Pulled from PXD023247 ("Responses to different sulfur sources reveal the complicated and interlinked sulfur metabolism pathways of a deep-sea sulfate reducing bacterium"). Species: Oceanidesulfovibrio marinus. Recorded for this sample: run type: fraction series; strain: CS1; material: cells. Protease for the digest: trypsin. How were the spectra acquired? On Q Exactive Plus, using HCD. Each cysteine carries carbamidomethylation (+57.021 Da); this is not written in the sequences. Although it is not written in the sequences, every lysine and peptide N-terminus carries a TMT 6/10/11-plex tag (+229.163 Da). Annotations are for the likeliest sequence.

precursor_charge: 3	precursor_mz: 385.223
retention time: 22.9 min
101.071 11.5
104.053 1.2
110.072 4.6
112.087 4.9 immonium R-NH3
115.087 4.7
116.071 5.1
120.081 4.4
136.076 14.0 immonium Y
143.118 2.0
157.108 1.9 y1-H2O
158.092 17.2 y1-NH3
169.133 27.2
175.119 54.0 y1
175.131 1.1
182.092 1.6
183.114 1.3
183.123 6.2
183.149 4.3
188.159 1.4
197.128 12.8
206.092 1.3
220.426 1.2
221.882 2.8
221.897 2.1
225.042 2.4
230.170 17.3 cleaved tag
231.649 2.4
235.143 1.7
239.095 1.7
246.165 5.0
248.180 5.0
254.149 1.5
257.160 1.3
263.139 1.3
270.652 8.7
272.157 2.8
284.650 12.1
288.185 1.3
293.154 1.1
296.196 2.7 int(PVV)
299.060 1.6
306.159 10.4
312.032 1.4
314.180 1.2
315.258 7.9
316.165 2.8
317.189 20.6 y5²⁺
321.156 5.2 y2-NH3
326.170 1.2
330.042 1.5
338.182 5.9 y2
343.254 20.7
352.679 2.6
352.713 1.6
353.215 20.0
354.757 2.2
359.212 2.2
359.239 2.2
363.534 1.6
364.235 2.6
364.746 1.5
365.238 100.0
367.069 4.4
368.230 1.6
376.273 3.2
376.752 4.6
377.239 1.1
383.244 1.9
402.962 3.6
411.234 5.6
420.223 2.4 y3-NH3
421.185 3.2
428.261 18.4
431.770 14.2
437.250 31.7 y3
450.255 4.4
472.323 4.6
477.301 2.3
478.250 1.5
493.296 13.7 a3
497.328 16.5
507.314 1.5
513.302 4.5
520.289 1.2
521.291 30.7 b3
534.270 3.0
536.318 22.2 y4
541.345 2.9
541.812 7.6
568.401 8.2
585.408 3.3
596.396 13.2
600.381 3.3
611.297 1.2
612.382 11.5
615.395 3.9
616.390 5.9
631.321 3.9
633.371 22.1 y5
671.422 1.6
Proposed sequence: AGYPVVYR (strong, 95%)
Calculated mass: 1152.6494 Da | Bonds covered: 5 of 7 | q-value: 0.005 | Source protein: Tripartite tricarboxylate transporter substrate binding protein (DQK91_02585, A0A6P1ZQS4) | Taxon: Oceanidesulfovibrio marinus